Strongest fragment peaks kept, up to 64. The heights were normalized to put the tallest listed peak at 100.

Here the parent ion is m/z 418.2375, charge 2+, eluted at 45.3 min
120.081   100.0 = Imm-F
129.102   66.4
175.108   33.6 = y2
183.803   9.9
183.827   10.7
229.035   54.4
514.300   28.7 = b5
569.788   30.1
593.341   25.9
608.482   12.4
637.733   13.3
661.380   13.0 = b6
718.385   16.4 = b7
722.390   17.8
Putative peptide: KQTGVFGV
Confidence in the match: toss-up, 50%
Could also be: KAVTNFGV [toss-up, 40%]
The fragments do not clearly separate these candidates.
Precursor neutral mass: 834.460 Da

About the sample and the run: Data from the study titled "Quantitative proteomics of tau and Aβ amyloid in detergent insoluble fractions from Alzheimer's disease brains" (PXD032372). This sample is of Homo sapiens origin. Sample conditions: material: frontal cortex; clinical group: Alzheimer's disease. The digest was prepared with Lys-N. Fragmentation was carried out by HCD, with Orbitrap Eclipse as the instrument.